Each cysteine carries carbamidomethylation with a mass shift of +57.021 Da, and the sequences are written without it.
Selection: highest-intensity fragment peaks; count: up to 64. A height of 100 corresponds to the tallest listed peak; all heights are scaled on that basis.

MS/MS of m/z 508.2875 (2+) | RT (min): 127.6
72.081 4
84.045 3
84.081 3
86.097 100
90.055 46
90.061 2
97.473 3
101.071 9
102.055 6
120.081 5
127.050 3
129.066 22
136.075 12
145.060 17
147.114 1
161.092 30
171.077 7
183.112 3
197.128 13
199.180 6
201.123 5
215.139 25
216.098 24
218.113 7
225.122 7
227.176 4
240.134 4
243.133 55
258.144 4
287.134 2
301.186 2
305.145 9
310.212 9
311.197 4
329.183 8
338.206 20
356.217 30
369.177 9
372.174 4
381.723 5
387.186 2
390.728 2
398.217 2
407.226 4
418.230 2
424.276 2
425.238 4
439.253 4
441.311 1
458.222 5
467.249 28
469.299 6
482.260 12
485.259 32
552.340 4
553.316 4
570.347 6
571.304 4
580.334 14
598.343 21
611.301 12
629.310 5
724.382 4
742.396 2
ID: ELIEIISGAA [0.99]
PTMs: none
Monoisotopic mass: 1014.5597 Da
Precursor error: +0.7 ppm
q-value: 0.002
Neutral mass: 1014.560 Da
Peptide ends: one end was not made by the enzyme
Peak annotations: imm(E-H2O) (84.045) | imm(L/I) (86.097) | y1 (90.055) | GA-CO internal (101.071) | a1 (102.055) | SG-H2O internal (127.050) | GA internal (129.066) | SG internal (145.060) | y2 (161.092) | IS-H2O internal (183.112) | LI-CO internal (199.180) | IS internal (201.123) | a2 (215.139) | SGA internal (216.098) | y3 (218.113) | b2-H2O (225.122) | LI internal (227.176) | ISG-H2O internal (240.134) | b2 (243.133) | ISG internal (258.144) | y4-H2O (287.134) | y4 (305.145) | ISGA internal (329.183) | b3-H2O (338.206) | b3 (356.217) | y5 (418.230) | b4-H2O (467.249) | LIEI internal (469.299) | b4 (485.259) | a5 (570.347) | b5-H2O (580.334) | b5 (598.343)

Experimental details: The sample originates from Mus musculus. Sample conditions: genotype: wild type. Cleavage enzyme: trypsin. Run on Q Exactive Plus, fragmented with HCD.